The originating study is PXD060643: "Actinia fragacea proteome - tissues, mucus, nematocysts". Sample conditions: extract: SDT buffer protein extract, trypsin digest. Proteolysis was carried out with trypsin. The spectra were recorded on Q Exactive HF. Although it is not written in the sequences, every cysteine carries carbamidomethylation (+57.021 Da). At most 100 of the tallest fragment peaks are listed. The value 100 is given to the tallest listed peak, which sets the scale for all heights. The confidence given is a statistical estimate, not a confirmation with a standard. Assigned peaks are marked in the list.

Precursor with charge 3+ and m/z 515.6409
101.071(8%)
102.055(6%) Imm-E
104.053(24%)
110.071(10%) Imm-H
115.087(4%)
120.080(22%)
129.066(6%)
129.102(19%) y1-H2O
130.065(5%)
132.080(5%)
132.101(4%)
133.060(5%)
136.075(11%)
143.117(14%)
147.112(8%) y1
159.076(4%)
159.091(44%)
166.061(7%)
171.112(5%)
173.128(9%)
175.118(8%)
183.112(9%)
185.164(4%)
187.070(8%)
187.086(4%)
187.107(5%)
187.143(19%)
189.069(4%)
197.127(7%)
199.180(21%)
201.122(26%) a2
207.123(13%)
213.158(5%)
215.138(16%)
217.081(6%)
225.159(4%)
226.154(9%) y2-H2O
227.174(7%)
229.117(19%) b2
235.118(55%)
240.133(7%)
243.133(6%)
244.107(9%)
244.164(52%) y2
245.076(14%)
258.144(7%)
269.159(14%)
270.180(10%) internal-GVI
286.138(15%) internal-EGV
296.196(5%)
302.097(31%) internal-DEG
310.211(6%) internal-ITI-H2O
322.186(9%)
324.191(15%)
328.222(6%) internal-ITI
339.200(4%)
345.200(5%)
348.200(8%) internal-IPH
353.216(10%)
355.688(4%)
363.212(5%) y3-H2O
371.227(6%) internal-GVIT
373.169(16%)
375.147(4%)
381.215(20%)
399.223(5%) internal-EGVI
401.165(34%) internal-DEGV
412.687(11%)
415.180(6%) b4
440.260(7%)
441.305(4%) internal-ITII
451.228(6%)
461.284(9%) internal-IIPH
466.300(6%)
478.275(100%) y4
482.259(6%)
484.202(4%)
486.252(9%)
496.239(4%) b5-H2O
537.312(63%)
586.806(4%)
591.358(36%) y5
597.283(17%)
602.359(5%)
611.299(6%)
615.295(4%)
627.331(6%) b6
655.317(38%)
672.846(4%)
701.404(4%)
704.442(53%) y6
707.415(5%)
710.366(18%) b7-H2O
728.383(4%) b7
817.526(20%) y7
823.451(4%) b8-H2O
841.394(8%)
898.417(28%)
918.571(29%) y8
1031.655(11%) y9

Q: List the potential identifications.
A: {"IDEGVITIIIPHPK": 0.99}

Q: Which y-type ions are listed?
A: y1, y2, y4, y5, y6, y7, y8 and y9.